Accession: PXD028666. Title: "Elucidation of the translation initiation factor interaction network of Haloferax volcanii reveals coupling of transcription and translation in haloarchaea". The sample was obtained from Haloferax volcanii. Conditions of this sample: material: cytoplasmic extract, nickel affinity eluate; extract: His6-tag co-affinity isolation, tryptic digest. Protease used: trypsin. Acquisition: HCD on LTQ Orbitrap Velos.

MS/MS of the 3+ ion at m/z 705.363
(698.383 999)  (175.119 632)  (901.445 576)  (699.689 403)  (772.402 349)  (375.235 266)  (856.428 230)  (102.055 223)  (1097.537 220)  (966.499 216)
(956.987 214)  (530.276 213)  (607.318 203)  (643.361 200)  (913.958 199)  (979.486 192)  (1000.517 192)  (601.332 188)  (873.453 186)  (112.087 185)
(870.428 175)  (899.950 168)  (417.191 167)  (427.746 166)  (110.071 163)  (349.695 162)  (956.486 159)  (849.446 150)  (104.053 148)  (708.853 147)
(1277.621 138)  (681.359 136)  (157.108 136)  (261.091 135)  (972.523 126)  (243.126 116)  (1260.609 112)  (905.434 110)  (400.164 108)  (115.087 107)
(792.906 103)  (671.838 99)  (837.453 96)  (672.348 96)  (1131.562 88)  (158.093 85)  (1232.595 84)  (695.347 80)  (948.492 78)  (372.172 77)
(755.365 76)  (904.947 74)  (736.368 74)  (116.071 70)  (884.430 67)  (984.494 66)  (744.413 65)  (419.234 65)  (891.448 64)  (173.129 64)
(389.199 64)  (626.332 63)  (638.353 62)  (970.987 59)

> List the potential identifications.
RMELLEEVMERPPESIR
Confidence in the match: 99%

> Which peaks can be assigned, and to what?
ion	m/z
y1	175.12
y3	375.24
y5	601.33
y6	698.38
y6++	349.70
y7++	427.75
y10++	607.32
y11++	671.84
y12++	736.37
y13++	792.91
y14++	849.45
y16++	979.49
b3	417.19
b4	530.28
b5	643.36
b6	772.40
b7	901.45
b8	1000.52
b9	1131.56
b10	1260.61
b11++	708.85
b14++	870.43
y1-H2O	157.11
y1-NH3	158.09
y6-NH3	681.36
y7-NH3	837.45
y7-NH3++	419.23
y8-NH3	966.50
y9-NH3	1097.54
y16-NH3++	970.99
b3-NH3	400.16
b5-NH3	626.33
b7-NH3	884.43
b15-H2O++	904.95
b15-NH3++	905.43
a3	389.20
a7	873.45
a8	972.52
a10	1232.60
parent-NH3+++	699.69
ME internal	261.09
E immonium	102.06
M immonium	104.05
R-NH3 immonium	112.09

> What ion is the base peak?
The peak at m/z 698.383 is assigned to y6, which represents the last 6 residues (PPESIR), charge 1+.